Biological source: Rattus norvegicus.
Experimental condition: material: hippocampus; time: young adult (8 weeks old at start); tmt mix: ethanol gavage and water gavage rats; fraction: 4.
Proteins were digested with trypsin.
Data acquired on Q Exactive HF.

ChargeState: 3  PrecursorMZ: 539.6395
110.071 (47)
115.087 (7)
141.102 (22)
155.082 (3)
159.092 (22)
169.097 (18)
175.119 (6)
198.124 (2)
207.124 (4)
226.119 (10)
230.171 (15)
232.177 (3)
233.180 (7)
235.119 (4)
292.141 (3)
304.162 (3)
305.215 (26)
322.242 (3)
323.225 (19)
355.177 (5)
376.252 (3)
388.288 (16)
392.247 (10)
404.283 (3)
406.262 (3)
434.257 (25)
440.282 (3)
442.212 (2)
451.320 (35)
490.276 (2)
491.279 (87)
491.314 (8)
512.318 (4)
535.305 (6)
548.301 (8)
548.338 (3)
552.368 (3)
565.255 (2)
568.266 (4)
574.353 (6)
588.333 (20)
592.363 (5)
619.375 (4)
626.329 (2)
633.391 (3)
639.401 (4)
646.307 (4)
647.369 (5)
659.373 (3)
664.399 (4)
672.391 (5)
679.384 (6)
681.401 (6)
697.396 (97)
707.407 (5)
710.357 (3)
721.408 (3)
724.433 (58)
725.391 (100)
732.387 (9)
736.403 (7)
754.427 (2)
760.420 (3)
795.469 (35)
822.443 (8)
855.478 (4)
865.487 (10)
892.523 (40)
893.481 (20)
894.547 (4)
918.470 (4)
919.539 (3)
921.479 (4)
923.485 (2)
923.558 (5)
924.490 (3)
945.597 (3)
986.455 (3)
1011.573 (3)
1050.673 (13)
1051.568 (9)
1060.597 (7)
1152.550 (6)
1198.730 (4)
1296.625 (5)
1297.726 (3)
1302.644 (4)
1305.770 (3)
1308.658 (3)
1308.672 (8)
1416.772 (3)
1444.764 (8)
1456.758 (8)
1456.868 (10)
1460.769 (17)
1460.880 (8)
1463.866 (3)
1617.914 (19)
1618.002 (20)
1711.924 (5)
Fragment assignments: 451.320 y(1) +K(tmtpro) | 724.433 y(3) +WS | 795.469 y(4) +A | 892.523 y(5) +P | 434.257 b(1) +(tmtpro)-E | 491.279 b(2) +G | 588.333 b(3) +P | 725.391 b(4) +H | 822.443 b(5) +P | 893.481 b(6) +A | 707.407 y(3)-NH3 | 1011.573 y(6)-H2O | 406.262 a(1) | 697.396 a(4) | 865.487 a(6) | 141.102 int(PA-CO) | 155.082 int(GP) | 169.097 int(PA) | 207.124 int(PH-CO) | 235.119 int(PH) | 292.141 int(GPH) | 355.177 int(PAW) | 442.212 int(PAWS) | 110.071 Imm-H | 159.092 Imm-W | 305.215 cleaved tag
Peptide: (tmtpro)-EGPHPAWSK(tmtpro) [confident, 99%]
Elemental formula: C62[13C]14H115N15[15N]4O19
Theoretical neutral mass: 1615.8968 Da
Organism: Rattus norvegicus
Precursor neutral mass: 1615.897 Da